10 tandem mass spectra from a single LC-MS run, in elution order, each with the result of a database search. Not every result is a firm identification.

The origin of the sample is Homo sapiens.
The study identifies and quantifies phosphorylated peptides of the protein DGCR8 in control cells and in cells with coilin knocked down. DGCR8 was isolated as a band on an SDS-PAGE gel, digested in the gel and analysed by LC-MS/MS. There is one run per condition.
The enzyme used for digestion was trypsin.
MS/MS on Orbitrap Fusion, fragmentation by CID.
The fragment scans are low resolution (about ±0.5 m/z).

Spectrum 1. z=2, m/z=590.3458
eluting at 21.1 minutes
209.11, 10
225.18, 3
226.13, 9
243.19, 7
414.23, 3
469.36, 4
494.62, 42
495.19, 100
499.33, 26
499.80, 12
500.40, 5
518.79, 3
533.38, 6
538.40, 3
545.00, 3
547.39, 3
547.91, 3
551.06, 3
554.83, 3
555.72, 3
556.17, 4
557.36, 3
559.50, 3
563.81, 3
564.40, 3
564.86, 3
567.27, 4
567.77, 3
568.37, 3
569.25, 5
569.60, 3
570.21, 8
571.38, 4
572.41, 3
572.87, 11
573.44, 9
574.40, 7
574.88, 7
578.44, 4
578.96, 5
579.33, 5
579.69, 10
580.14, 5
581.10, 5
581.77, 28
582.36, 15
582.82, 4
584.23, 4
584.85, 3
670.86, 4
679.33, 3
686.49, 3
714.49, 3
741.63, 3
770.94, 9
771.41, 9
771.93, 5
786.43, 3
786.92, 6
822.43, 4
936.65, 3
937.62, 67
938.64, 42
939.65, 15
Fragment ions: no assignments
Candidate: not identified

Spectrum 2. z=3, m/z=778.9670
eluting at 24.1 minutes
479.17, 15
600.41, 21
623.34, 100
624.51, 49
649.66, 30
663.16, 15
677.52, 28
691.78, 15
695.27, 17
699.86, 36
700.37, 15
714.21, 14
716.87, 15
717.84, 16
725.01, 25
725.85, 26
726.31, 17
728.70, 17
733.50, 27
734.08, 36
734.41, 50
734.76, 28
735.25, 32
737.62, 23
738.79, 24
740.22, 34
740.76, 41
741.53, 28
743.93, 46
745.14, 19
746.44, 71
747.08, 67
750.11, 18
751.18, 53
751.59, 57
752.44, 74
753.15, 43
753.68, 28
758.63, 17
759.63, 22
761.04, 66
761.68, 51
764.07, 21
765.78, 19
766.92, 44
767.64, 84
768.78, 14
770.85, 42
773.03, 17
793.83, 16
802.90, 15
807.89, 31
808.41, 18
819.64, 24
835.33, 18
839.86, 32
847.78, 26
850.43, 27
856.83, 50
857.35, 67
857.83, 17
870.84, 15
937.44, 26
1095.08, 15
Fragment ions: b12-H3PO4^2 = 600.41; y5 = 623.34; y5 13C = 624.51; b13^2 = 699.86; b7-H2O = 714.21; parent-H3PO4^3 = 746.44; y6 = 751.59; b16-H3PO4^2 = 807.89; y7 = 850.43; b16^2 = 856.83; y15^2 = 870.84; y8 = 937.44; b20^2 = 1095.08
Candidate: YGGDSDHPS[Phospho]DGETSVQPMM[Oxidation]TK (confidence 0.45); YGGDSDHPSDGET[Phospho]SVQPM[Oxidation]MTK (confidence 0.15); YGGDSDHPSDGET[Phospho]SVQPMM[Oxidation]TK (confidence 0.15); something else (confidence 0.25)

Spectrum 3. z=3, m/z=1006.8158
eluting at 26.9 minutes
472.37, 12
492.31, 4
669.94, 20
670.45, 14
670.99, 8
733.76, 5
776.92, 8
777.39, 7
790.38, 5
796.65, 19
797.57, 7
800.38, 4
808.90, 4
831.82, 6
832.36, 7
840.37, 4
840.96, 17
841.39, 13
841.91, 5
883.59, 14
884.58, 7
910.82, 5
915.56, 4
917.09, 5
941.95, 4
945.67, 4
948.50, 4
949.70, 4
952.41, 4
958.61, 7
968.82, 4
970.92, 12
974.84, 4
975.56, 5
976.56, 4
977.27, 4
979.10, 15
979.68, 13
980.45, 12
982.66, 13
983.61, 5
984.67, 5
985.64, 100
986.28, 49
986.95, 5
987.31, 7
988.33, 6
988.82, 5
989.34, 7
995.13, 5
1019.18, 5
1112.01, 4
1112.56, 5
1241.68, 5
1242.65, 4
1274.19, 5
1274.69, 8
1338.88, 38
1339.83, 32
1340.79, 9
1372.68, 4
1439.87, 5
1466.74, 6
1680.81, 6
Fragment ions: y4 = 472.37; y13^2 = 669.94; y15^2 = 776.92; b13^2 = 790.38; y7 = 796.65; y7 13C = 797.57; b14^2 = 840.96; y8 = 883.59; y8 13C = 884.58; y9 = 982.66; y9 13C = 983.61; y19^2 = 985.64; b18^2 = 1019.18; b20^2 = 1112.01; y12 = 1241.68; y12 13C = 1242.65; b23^2 = 1274.19; y13 = 1338.88; y13 13C = 1339.83; y14 = 1439.87; b12 = 1466.74; b14 = 1680.81
Candidate: M[Oxidation]KDN[Deamidated]EEREQSSDLTPSGDVSPVKPLSR (confidence 0.60); M[Oxidation]KDNEEREQ[Deamidated]SSDLTPSGDVSPVKPLSR (confidence 0.25); something else (confidence 0.15)

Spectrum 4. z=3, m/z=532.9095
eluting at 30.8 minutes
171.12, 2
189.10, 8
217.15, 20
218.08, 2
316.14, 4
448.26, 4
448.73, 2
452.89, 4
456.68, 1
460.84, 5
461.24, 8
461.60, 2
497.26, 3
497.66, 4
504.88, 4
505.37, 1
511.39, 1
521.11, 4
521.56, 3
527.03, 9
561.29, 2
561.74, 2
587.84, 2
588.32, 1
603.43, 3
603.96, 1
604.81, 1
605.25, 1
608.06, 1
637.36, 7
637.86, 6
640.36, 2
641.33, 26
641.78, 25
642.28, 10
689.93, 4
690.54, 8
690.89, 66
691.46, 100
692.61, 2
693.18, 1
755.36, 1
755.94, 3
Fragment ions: a2 = 189.10; b2 = 217.15; b3 = 316.14; y7^2 = 504.88; parent-H2O^3 = 527.03; y9^2 = 641.33; y10^2 = 690.89
Candidate: SEVC[Carbamidomethyl]ILHEYM[Dioxidation]QR (confidence 0.85); something else (confidence 0.15)

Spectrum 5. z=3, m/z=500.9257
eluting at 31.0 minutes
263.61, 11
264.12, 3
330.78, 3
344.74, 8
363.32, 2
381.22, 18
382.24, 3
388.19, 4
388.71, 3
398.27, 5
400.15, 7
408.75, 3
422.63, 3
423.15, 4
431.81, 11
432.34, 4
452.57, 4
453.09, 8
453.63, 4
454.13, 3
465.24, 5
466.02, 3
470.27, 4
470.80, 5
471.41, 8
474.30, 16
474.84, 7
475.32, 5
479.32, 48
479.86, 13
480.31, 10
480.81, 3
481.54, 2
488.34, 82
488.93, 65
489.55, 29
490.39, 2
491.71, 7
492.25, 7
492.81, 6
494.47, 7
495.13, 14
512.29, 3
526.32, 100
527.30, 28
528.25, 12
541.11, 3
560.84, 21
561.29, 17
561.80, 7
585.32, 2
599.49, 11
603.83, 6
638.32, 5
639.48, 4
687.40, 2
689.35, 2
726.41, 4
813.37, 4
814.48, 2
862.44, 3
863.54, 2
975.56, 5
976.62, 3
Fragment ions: y4^2 = 263.61; b6^2 = 344.74; b3 = 381.22; b3 13C = 382.24; b8^2 = 431.81; b9-H2O^2 = 479.32; b9^2 = 488.34; parent-H2O^3 = 495.13; y9^2 = 512.29; y4 = 526.32; y4 13C = 527.30; y10^2 = 560.84; y6 = 726.41; y7 = 813.37; y7 13C = 814.48; b8 = 862.44; b9 = 975.56; b9 13C = 976.62
Candidate: KHDPPLSSIPC[Carbamidomethyl]LH (confidence 0.99)

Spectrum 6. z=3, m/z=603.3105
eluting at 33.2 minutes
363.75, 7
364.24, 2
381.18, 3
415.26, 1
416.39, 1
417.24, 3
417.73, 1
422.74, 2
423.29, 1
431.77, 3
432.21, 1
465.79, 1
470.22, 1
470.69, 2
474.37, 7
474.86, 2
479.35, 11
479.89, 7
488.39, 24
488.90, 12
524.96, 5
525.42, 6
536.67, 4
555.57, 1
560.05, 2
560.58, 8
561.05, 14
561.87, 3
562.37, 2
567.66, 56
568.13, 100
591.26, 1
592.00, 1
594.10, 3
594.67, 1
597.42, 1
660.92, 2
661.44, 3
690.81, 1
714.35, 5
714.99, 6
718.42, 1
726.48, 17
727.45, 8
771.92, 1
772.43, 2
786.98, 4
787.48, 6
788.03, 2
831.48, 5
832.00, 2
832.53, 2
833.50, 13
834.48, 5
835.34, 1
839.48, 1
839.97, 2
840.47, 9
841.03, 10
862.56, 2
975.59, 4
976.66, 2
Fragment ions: b3 = 381.18; b8^2 = 431.77; b9-H2O^2 = 479.35; b9^2 = 488.39; y9^2 = 561.05; y12^2 = 714.35; y6 = 833.50; y6 13C = 834.48; y14^2 = 840.47; b8 = 862.56; b9 = 975.59; b9 13C = 976.66
Candidate: KHDPPLSSIPC[Carbamidomethyl]LH[Oxidation]YK (confidence 0.65); something else (confidence 0.35)

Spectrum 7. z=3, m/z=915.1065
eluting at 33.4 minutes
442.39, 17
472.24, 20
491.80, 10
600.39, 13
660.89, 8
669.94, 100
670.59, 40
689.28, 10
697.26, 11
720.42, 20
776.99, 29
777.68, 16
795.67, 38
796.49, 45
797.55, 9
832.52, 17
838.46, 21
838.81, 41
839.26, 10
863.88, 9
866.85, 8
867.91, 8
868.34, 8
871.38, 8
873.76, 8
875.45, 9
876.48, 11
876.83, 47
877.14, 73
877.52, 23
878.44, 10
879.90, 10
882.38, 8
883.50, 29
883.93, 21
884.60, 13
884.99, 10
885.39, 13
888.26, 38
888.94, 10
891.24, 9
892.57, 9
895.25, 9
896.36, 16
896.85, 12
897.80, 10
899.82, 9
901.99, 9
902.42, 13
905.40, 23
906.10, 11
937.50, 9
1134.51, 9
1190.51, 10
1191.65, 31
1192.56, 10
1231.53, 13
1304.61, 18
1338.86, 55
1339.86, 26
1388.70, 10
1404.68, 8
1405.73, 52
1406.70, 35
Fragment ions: y8^2 = 442.39; y4 or b4-NH3 = 472.24; y5 = 600.39; y13^2 = 669.94; y14^2 = 720.42; y15^2 = 776.99; b14^2 or y22^3 = 795.67; y7 = 796.49; y7 13C = 797.55; y23^3 = 838.81; y24^3 = 877.14; y8 = 883.50; b7-NH3 = 885.39; b7 = 902.42; b10 = 1191.65; b10 13C = 1192.56; b11 = 1304.61; y13 = 1338.86; y13 13C = 1339.86; b12 = 1405.73; b12 13C = 1406.70
Candidate: DN[Deamidated]EEREQSSDLTPSGDVSPVKPLSR (confidence 0.85); DNEEREQ[Deamidated]SSDLTPSGDVSPVKPLSR (confidence 0.05)

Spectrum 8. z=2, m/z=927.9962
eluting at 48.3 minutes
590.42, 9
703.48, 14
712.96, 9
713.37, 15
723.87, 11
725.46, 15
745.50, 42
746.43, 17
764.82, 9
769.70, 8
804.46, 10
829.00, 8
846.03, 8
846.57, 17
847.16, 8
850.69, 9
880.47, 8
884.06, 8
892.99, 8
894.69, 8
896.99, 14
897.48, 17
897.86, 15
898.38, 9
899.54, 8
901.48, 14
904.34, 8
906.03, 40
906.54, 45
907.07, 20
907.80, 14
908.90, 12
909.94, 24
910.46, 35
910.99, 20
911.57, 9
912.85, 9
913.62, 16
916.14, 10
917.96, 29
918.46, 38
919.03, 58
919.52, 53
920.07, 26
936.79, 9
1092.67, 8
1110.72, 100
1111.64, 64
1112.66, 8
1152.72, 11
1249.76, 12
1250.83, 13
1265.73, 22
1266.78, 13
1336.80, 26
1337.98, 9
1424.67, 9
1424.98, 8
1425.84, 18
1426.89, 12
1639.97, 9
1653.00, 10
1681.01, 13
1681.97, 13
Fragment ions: y6 = 590.42; y7 = 703.48; b6 = 745.50; b6 13C = 746.43; y13-H2O^2 = 769.70; y14^2 = 829.00; y8 = 850.69; parent-H2O^2 = 919.03; y10-H2O = 1092.67; y10 = 1110.72; y10 13C = 1111.64; b9 = 1152.72; y11-NH3 = 1249.76; b10 = 1265.73; y12-NH3 = 1336.80; y12-NH3 13C = 1337.98; y14-NH3 = 1639.97; b15 = 1681.01; b15 13C = 1681.97
Candidate: VVTW[Oxidation]SRPYFLGTGSIR (confidence 0.40); something else (confidence 0.60)

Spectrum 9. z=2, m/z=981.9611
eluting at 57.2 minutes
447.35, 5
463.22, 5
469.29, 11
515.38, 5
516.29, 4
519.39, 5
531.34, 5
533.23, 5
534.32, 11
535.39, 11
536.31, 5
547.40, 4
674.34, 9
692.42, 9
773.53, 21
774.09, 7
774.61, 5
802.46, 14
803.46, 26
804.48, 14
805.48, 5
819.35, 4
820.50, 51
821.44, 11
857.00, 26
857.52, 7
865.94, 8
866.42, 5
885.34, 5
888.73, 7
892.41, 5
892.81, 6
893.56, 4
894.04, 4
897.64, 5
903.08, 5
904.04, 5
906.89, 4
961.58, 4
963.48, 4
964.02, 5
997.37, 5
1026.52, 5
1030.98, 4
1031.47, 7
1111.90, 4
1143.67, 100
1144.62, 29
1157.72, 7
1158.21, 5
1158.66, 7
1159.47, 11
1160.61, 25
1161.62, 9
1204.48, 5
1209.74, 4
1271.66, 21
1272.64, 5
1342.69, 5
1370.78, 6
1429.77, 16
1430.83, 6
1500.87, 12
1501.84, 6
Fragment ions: b4 = 463.22; b5 = 534.32; b7-H2O = 674.34; b7 = 692.42; b8-H2O = 802.46; y7 or b8-NH3 = 803.46; b8 = 820.50; b8 13C = 821.44; b11 = 1031.47; y11 = 1143.67; y11 13C = 1144.62; b12 = 1160.61; b12 13C = 1161.62; y12 = 1271.66; y12 13C = 1272.64; y13 = 1342.69; b14 = 1370.78; y14 = 1429.77; y14 13C = 1430.83; y15 = 1500.87; y15 13C = 1501.84
Candidate: M[Dioxidation]SIVASAQPGGEPLC[Carbamidomethyl]TVDV (confidence 0.40); something else (confidence 0.60)

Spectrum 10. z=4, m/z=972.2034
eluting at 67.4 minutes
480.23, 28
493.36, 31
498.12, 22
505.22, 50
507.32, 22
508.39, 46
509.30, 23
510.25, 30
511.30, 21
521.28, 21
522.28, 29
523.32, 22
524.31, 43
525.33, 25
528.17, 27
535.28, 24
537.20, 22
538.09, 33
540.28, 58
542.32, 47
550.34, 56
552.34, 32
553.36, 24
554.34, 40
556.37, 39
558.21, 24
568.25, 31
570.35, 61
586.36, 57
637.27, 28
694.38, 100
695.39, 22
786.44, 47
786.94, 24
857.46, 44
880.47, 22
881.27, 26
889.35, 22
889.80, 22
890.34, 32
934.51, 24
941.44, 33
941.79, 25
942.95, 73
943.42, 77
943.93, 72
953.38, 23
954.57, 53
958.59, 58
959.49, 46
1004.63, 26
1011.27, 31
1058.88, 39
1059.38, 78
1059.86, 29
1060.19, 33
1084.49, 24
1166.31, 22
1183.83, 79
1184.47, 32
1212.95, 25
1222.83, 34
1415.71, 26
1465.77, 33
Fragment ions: y5 = 493.36; y6 = 550.34; y7 = 637.27; y8 = 694.38; y8 13C = 695.39; b12^2 = 786.44; y9 = 857.46; b15^2 = 942.95; y20^2 = 953.38; y10 = 958.59; b18-H2O^2 = 1084.49
Candidate: VRP[Oxidation]VYNFFEC[Carbamidomethyl]ENPSEPFGASVTIDGVTYGSGTASSK (confidence 0.20); VRPVYNFFEC[Carbamidomethyl]ENP[Oxidation]SEPFGASVTIDGVTYGSGTASSK (confidence 0.10); something else (confidence 0.70)